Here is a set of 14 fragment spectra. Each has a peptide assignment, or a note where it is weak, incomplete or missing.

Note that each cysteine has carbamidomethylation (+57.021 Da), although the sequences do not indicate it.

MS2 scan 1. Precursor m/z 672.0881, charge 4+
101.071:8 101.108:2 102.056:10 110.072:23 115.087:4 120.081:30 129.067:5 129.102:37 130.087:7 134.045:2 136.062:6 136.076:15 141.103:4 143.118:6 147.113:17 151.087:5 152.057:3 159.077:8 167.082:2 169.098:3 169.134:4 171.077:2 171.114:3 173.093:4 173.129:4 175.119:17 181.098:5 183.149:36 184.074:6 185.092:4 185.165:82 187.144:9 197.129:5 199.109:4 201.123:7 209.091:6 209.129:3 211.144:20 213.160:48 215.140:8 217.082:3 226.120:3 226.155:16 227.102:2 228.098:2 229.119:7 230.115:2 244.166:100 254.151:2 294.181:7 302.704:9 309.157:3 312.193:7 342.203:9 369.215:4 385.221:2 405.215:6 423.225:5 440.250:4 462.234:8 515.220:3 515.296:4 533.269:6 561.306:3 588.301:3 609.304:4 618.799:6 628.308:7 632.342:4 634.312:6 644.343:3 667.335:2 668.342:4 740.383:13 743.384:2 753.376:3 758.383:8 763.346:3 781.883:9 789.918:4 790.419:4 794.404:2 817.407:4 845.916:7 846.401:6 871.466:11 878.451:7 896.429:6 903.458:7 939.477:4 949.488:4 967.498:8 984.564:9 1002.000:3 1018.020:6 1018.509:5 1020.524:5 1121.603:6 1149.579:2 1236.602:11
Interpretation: none found

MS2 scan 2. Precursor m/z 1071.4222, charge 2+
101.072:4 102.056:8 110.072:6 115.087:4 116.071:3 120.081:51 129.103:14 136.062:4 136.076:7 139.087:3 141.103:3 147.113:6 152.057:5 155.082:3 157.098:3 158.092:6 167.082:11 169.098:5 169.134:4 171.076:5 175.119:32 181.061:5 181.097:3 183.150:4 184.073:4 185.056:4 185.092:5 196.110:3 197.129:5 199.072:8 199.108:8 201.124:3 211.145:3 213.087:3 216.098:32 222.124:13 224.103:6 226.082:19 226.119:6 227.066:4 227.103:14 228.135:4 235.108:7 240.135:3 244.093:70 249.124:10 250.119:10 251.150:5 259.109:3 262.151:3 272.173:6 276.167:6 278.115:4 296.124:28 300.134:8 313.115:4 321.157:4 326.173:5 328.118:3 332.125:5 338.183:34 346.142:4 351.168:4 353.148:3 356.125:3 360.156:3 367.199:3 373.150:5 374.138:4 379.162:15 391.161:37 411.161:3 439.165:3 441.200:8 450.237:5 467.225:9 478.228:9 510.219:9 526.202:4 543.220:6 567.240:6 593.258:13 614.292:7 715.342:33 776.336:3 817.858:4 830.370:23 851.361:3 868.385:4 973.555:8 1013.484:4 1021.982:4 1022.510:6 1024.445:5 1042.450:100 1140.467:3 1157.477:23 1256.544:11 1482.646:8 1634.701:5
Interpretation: not identified

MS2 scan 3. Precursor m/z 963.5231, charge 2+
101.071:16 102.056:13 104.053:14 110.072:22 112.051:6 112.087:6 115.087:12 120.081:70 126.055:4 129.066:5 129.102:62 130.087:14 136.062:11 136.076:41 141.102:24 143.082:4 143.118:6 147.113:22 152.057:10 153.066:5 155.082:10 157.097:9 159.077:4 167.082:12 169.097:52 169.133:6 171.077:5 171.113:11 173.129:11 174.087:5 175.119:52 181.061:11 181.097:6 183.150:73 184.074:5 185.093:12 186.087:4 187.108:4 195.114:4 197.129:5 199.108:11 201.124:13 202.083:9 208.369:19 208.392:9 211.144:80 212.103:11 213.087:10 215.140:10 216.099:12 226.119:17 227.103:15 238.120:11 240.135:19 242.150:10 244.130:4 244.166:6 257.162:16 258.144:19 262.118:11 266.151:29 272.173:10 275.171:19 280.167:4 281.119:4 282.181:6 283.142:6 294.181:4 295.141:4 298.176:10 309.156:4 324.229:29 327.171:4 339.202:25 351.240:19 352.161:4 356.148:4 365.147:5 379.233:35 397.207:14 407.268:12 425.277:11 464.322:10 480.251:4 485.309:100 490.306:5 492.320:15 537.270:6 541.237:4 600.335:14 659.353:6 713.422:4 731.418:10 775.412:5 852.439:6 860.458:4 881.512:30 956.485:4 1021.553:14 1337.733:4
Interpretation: PAPIIT(ph)TLGTPALDPLQK (confidence 70%) / PAPIITT(ph)LGTPALDPLQK (confidence 15%) / PAPIITTLGT(ph)PALDPLQK (confidence 10%)
Interpreted peaks (best match): y(1) 147.113, y(2) 275.171, y(4) 485.309, y(5) 600.335, y(6) 713.422, y(8) 881.512, b(2) 169.097, b(3) 266.151, b(4) 379.233, b(5) 492.320, y(1)-H2O 129.102, y(1)-NH3 130.087, y(2)-H2O 257.162, y(2)-NH3 258.144, a(2) 141.102, a(4) 351.240, a(5) 464.322, API internal 282.181, PII internal 324.229, GTPA internal 327.171, PLQ internal 339.202, PALD internal 397.207, imm. Q 101.071

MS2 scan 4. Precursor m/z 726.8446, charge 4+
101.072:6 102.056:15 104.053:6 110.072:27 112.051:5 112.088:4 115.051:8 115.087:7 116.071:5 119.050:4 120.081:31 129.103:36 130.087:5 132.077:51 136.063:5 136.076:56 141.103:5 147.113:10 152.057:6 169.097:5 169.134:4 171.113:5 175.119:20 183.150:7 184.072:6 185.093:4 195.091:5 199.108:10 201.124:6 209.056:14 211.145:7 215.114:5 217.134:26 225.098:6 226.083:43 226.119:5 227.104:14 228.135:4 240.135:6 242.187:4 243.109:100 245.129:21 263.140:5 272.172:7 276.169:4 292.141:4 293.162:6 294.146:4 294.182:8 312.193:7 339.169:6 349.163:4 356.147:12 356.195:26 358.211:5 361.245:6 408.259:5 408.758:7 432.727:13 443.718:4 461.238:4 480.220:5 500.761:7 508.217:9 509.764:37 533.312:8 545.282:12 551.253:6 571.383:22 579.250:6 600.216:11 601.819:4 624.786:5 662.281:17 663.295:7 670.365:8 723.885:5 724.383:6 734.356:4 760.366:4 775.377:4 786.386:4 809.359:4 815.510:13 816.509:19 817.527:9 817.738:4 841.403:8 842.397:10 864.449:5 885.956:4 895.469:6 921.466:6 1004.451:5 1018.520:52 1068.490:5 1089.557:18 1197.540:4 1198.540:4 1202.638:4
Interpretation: unidentified

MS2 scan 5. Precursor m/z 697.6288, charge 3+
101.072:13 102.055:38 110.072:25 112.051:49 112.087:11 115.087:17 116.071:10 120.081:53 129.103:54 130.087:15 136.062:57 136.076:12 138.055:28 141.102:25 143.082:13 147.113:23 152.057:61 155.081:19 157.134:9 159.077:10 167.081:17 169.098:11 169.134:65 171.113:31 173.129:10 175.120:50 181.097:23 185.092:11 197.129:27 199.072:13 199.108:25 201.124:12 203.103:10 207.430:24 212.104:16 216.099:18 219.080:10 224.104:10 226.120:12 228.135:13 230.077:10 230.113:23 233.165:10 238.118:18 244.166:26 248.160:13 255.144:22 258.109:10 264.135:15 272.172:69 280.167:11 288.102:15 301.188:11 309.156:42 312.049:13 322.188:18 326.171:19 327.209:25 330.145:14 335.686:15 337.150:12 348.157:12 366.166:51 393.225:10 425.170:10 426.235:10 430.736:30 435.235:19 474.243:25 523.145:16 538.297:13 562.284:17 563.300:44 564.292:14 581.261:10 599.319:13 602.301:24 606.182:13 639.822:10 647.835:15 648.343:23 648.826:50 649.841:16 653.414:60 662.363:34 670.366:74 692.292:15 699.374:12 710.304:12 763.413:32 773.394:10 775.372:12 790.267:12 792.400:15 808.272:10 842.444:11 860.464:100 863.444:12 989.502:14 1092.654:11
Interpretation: TTT(ph)PS(ph)EEPVEPTVQYPR (confidence 80%) / TT(ph)T(ph)PSEEPVEPTVQYPR (confidence 10%)
Interpreted peaks (best match): y(1) 175.120, y(2) 272.172, y(3) 435.235, y(4) 563.300, y(5) 662.363, y(6) 763.413, y(7) 860.464, y(7)++ 430.736, y(8) 989.502, b(2) 203.103, y(2)-NH3 255.144, b(2)-H2O 185.092, b(7)-H3PO4 808.272, EPV internal 326.171, PTVQ internal 426.235, PS(ph)EE internal 523.145, imm. Q 101.072, imm. E 102.055, imm. R-NH3 112.087, imm. Y 136.076

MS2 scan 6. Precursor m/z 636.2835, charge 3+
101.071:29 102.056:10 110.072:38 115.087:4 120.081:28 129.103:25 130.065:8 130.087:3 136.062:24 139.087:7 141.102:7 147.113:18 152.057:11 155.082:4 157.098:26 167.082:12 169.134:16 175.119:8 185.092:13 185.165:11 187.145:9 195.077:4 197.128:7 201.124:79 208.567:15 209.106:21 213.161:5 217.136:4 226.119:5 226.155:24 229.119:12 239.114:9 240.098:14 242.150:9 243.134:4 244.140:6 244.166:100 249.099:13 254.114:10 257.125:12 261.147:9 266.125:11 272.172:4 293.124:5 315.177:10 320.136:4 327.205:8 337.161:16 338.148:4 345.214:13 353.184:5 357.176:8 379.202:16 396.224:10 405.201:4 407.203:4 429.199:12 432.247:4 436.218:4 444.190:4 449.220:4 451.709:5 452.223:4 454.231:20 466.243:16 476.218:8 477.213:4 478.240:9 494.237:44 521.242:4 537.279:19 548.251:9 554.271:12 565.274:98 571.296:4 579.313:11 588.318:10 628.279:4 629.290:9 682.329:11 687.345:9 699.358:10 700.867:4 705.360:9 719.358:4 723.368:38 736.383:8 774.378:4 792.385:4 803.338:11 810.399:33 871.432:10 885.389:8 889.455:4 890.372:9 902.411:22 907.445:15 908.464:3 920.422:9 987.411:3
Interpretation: DIQHAPGS(ph)NPSSGFSTPK (confidence 98%)
Calculated monoisotopic mass: 1905.8258 Da
Residues the ladder does not order: D1-I2, P6-N9, S12-G13
Interpreted peaks: y(1) 147.113, y(2) 244.166, y(3) 345.214, y(4) 432.247, y(5) 579.313, y(7) 723.368, y(8) 810.399, y(9) 907.445, y(9)++ 454.231, b(2) 229.119, b(3) 357.176, b(4) 494.237, b(5) 565.274, y(1)-H2O 129.103, y(1)-NH3 130.087, y(2)-H2O 226.155, y(3)-H2O 327.205, y(7)-H2O 705.360, y(7)-H2O++ 353.184, y(8)-H2O 792.385, b(4)-NH3 477.213, b(5)-NH3 548.251, b(9)-H3PO4 902.411, b(9)-H3PO4++ 451.709, a(2) 201.124, a(4) 466.243, a(5) 537.279, PG internal 155.082, PS-CO internal 157.098, PS-H2O internal 167.082, PS internal 185.092, HA internal 209.106, APG internal 226.119, IQ internal 242.150, QH internal 266.125, QHA internal 337.161, PSSGF internal 476.218, imm. Q 101.071, imm. H 110.072, imm. F 120.081

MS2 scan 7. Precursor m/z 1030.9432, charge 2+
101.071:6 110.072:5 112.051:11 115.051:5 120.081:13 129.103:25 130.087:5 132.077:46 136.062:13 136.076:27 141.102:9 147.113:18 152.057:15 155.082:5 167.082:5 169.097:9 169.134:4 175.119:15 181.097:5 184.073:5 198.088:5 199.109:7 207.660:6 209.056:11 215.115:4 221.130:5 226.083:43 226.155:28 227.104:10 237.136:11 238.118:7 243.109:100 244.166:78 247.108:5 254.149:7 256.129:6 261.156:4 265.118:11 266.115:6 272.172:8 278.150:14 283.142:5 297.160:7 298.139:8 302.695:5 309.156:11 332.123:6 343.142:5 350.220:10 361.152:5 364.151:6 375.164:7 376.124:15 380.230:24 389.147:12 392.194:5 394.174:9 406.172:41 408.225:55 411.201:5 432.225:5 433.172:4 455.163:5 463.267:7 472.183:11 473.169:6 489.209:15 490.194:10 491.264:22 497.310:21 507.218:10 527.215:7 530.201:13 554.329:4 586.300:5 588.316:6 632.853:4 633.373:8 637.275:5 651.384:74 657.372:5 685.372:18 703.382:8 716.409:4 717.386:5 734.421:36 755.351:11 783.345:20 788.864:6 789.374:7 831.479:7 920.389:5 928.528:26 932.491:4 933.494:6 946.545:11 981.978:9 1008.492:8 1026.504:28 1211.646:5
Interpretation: NQYTFDS(ph)VPPT(ph)PGPGVPK (confidence 99%)
Calculated monoisotopic mass: 2059.8693 Da
Residues the ladder does not order: N1-Q2, F5-V8, P9-T11, P14-V16
Interpreted peaks: y(1) 147.113, y(2) 244.166, y(5) 497.310, y(6) 554.329, y(7) 651.384, y(10) 1026.504, b(2) 243.109, b(3) 406.172, b(4) 507.218, y(1)-H2O 129.103, y(1)-NH3 130.087, y(2)-H2O 226.155, y(8)-H3PO4 734.421, y(9)-H3PO4 831.479, y(10)-H3PO4 928.528, y(10)-H2O 1008.492, b(2)-NH3 226.083, b(3)-NH3 389.147, b(4)-H2O 489.209, b(4)-NH3 490.194, a(2) 215.115, PG internal 155.082, YT-H2O internal 247.108, PGV internal 254.149, YT internal 265.118, PGPG internal 309.156, TFD internal 364.151, PPT(ph) internal 376.124, PGPGV internal 408.225, YTFD internal 527.215, PPT(ph)PG internal 530.201, imm. Q 101.071, imm. F 120.081, imm. Y 136.076

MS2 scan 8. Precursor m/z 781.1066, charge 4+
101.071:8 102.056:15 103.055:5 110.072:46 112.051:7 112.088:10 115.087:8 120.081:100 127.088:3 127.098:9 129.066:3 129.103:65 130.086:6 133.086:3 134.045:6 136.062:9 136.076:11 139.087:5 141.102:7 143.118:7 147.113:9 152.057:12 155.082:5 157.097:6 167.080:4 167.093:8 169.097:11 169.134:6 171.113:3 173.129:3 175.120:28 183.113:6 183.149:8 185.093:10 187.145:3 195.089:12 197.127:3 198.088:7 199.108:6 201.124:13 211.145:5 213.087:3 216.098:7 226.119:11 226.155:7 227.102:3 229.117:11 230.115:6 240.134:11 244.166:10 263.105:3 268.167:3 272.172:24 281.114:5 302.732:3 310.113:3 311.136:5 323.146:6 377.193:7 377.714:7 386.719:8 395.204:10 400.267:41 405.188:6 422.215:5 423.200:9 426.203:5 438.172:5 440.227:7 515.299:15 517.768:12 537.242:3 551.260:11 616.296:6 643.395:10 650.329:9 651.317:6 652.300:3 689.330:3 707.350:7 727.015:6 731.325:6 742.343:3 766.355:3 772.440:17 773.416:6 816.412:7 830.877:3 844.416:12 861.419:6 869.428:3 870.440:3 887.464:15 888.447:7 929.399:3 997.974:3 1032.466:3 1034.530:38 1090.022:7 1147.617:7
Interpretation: none found

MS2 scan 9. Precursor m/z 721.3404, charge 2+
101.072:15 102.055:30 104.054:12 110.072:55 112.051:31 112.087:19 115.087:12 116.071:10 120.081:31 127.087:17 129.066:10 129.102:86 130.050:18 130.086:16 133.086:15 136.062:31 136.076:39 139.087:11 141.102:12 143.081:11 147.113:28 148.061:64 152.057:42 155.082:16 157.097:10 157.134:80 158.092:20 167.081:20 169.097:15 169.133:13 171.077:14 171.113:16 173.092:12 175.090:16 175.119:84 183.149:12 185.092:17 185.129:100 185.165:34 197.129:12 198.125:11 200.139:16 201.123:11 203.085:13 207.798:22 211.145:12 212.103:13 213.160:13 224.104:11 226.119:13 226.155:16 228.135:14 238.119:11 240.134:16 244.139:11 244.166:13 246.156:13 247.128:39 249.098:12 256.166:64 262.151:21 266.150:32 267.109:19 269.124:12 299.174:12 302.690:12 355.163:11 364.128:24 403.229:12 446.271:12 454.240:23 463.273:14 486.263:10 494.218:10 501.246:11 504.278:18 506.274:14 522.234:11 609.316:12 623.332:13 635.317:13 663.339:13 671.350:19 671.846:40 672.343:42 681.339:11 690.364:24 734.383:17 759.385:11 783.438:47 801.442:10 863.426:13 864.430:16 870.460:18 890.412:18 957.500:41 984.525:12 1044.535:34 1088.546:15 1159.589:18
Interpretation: ALAMSS(ph)PSLTVER (confidence 85%) / ALAMSSPS(ph)LTVER (confidence 5%) / ALAMS(ph)SPSLTVER (confidence 5%)
Calculated monoisotopic mass: 1440.6684 Da
Residues the ladder does not order: A1-L2, M4-S6, P7-L9, V11-E12
Interpreted peaks (best match): y(1) 175.119, y(3) 403.229, y(4) 504.278, y(7) 801.442, b(2) 185.129, b(3) 256.166, y(1)-NH3 158.092, y(4)-H2O 486.263, y(7)-H2O 783.438, y(9)-H3PO4 957.500, y(10)-H3PO4 1088.546, y(11)-H3PO4 1159.589, a(2) 157.134, imm. E 102.055, imm. M 104.054, imm. R-NH3 112.087

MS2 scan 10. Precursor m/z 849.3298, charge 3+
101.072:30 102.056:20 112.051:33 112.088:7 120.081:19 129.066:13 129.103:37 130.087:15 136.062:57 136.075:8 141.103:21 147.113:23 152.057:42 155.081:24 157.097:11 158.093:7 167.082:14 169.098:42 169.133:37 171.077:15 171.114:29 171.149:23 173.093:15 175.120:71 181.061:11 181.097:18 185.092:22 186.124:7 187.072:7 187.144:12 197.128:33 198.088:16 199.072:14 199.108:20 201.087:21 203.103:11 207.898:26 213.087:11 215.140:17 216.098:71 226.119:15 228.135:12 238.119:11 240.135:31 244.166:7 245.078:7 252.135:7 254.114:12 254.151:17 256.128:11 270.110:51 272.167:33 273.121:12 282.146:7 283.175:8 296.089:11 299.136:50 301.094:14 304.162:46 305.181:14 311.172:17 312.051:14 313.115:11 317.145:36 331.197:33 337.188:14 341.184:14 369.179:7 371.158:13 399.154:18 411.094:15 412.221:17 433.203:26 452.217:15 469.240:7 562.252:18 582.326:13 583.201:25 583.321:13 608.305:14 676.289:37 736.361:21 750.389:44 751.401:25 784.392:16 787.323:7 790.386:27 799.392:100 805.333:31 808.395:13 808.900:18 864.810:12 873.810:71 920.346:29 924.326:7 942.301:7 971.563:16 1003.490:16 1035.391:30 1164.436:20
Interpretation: no reliable match

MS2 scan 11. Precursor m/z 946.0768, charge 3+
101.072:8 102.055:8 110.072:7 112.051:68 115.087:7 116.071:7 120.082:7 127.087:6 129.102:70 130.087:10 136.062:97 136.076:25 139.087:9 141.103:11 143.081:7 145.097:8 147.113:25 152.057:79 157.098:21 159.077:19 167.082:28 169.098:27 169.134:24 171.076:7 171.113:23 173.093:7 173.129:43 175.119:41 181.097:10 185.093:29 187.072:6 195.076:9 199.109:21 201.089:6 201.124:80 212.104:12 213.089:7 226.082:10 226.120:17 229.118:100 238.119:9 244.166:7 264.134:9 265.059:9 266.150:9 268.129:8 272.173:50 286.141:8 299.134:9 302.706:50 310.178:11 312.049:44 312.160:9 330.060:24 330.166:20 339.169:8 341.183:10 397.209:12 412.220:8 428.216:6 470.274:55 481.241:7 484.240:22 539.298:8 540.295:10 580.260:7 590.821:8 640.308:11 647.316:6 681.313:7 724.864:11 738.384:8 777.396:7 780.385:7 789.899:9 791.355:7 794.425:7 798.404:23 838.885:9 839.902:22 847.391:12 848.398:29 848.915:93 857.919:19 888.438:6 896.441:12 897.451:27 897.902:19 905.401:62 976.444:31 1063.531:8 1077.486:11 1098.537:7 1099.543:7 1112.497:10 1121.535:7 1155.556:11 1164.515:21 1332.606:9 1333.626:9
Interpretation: not identified

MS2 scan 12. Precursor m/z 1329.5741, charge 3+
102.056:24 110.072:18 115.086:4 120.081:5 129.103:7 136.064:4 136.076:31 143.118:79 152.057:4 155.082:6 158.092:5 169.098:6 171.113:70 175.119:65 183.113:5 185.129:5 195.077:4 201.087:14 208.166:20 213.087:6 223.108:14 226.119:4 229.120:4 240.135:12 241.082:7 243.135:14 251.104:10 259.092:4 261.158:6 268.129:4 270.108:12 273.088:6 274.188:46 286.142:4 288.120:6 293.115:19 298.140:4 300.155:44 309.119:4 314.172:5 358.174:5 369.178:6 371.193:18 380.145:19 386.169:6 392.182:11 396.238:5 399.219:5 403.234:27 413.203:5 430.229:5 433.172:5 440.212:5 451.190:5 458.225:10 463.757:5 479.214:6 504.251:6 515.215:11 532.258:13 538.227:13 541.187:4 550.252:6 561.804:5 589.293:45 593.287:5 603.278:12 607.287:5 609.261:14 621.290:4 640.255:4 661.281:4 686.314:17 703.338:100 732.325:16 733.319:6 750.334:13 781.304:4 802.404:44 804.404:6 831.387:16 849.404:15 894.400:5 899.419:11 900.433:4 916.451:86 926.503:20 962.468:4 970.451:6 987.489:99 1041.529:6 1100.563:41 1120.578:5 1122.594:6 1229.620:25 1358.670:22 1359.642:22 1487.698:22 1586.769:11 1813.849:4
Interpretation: not identified

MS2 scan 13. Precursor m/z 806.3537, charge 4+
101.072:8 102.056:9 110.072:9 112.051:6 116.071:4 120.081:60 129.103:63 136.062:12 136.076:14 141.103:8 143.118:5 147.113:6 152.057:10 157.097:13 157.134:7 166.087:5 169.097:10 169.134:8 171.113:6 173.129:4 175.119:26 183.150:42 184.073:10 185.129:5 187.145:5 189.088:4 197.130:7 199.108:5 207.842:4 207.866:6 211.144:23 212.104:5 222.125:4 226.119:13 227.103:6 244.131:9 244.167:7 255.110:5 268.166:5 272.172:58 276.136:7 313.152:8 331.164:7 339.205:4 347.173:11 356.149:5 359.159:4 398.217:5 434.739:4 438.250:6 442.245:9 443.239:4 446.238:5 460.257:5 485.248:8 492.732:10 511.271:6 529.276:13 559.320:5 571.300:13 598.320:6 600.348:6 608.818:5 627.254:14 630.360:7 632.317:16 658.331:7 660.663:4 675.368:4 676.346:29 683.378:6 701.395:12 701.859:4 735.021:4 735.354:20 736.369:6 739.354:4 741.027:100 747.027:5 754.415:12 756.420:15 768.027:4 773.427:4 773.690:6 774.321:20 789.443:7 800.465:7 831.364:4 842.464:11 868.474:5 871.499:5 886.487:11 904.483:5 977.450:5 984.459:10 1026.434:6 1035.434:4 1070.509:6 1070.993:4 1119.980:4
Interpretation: no confident match

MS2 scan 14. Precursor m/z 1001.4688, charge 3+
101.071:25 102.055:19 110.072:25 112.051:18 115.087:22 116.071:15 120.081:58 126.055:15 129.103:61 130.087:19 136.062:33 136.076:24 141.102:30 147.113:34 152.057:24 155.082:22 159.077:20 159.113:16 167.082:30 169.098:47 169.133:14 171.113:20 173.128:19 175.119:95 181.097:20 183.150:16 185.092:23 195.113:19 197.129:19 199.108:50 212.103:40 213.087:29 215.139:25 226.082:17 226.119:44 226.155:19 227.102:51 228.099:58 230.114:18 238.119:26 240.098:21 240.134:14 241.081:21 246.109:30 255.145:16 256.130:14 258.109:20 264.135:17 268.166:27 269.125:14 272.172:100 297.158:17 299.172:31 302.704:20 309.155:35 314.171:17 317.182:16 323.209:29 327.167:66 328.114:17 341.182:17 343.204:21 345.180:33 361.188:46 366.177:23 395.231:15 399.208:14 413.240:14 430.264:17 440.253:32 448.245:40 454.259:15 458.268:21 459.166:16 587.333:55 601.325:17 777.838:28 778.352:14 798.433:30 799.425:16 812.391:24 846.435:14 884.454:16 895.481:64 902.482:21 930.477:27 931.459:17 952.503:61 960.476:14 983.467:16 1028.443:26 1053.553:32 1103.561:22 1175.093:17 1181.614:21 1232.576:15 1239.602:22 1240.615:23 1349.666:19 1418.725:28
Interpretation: not identified

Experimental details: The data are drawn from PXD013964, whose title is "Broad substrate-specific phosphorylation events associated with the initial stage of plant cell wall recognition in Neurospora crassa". Material from Neurospora crassa was analysed. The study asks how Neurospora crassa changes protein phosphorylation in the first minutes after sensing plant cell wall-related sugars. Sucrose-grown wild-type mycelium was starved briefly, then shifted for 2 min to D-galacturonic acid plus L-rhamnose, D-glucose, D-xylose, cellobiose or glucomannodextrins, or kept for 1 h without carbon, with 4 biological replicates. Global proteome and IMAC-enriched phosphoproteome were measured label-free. Measurements were performed with Q Exactive as the instrument.